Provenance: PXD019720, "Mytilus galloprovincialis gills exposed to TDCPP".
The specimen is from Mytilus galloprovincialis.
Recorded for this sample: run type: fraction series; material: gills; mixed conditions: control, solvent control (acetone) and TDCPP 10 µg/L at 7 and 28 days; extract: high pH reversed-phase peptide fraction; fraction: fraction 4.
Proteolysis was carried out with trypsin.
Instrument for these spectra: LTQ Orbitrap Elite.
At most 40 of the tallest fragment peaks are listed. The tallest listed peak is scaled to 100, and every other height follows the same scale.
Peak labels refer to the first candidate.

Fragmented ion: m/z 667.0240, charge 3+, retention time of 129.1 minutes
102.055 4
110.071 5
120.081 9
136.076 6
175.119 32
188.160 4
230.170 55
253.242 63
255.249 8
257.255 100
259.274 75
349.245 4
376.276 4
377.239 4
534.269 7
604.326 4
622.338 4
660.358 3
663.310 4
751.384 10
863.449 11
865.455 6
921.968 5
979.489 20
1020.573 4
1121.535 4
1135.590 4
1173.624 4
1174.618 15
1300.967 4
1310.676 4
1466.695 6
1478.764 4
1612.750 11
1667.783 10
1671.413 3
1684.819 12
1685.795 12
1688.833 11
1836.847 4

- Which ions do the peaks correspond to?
  175.119: y1 +R | 534.269: y4 +LMD | 663.310: y5 +E | 1020.573: y6 +K[TMT6plex] | 1135.590: y7 +D | 1478.764: y10 +TEI | 377.239: b1 +[TMT6plex]-F | 622.338: b4 +GST | 751.384: b5 +E | 979.489: b7 +ID | 604.326: b4-H2O | 660.358: b8-NH3²⁺ | 349.245: a1 | 102.055: immonium E | 120.081: immonium F | 230.170: cleaved tag

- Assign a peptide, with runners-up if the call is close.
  {"[TMT6plex]-FGSTEIDK[TMT6plex]ELMDR": "confident"}

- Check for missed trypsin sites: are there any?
  The missed-cleavage count is 1, with no cut after K8.